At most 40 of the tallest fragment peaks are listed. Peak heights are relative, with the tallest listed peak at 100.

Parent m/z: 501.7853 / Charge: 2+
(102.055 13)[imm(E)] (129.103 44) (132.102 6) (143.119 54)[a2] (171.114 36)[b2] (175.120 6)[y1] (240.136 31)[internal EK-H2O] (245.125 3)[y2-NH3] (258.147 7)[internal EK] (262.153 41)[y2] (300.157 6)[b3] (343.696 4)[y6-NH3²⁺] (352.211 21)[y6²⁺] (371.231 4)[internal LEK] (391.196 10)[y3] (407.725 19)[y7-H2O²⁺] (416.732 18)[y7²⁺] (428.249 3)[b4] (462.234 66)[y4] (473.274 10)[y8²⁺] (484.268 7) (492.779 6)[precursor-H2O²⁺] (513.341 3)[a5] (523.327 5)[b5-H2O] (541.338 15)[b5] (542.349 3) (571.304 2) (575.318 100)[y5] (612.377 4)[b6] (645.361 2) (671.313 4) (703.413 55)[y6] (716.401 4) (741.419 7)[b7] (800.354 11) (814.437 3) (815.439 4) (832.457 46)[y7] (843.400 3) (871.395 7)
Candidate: GLEKLAESR, probability 0.99
Modifications: none
Calculated mass: 1001.5506 Da
Matched intensity: 86%
Backbone bonds with an ion: 8 of 8
Protein: NADH-quinone oxidoreductase subunit D (nuoD, A0A8S0X0P8)
Species: Acididesulfobacillus acetoxydans
Observed mass: 1001.556 Da
Order taken from the database: none

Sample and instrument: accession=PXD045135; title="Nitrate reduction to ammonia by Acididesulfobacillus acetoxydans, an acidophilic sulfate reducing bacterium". The sample material stems from Acididesulfobacillus acetoxydans. Experimental condition: strain: DSM 29876; material: cells; medium: anoxic basal medium with glycerol and yeast extract; time: mid-exponential phase; treatment: sulfate as electron acceptor (20 mM sulfate). Digestion protease: trypsin. Run on Orbitrap Exploris 480, fragmented with HCD.